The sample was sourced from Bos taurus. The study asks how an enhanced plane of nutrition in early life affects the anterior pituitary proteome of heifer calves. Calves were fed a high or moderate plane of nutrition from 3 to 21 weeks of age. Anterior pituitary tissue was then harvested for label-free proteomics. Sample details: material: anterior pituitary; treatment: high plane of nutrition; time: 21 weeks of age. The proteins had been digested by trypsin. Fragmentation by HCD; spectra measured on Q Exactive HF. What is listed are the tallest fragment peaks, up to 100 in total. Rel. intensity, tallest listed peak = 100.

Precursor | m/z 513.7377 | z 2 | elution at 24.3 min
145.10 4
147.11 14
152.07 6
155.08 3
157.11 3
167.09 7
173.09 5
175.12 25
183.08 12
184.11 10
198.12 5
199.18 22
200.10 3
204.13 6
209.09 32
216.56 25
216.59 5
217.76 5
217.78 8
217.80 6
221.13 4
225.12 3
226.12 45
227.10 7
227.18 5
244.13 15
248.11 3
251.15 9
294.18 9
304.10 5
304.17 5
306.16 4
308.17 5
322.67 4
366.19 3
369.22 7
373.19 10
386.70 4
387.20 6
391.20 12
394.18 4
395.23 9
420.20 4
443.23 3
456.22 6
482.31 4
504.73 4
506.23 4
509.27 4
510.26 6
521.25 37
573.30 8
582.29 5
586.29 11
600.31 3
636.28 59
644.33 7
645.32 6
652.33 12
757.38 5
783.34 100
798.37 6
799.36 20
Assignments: y1-H2O at 157.11, y1 at 175.12, b2-H2O at 226.12, b2-NH3 at 227.10, b2 at 244.13, y2 at 306.16, b3-H2O at 373.19, b3 at 391.20, y3 at 420.20, y7(2+) at 456.22, prec-H2O(2+) at 504.73, b4 at 506.23, y4 at 521.25, y5 at 636.28, y6 at 783.34
Proposed peptides:
1. DKFDTNMR (confident)
Mods: none
Chemical formula: C42H67N13O15S
Calculated mass: 1025.4600 Da
Error: +0.8 ppm
Cleavage: one end was not made by the enzyme